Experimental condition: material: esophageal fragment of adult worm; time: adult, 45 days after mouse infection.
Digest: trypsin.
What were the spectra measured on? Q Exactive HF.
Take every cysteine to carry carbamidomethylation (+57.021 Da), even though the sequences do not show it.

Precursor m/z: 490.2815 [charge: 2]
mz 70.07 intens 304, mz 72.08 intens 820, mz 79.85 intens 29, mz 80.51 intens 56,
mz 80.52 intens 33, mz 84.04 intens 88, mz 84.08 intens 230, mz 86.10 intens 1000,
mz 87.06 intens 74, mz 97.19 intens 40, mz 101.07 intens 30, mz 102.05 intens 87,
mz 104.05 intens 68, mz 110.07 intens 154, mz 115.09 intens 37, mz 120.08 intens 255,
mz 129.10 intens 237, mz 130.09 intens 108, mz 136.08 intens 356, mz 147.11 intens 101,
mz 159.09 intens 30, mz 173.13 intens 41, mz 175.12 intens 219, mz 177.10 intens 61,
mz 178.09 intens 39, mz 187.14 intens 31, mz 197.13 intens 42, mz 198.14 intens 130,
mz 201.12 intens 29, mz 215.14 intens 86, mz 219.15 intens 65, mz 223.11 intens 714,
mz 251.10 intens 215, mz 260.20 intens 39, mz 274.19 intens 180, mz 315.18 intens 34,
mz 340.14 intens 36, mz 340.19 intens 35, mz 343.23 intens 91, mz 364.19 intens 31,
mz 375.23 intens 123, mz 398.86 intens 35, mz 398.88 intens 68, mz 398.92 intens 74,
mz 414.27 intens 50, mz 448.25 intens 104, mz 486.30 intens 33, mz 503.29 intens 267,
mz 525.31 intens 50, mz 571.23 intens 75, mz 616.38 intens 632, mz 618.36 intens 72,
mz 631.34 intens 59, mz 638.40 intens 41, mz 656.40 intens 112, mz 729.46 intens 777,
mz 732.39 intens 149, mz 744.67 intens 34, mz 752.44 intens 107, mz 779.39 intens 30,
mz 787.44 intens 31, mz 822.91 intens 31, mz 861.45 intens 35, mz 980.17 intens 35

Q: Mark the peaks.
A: {"175.12": "y1", "375.23": "y3", "503.29": "y4", "616.38": "y5", "729.46": "y6", "251.10": "b2", "364.19": "b3", "787.44": "b7-H2O", "223.11": "a2", "173.13": "SL-CO internal", "201.12": "SL internal", "84.04": "imm(Q-NH3)", "86.10": "imm(L/I)", "101.07": "imm(Q)", "136.08": "imm(Y)"}

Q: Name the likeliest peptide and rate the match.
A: {"SYLLQSLR": "98%"}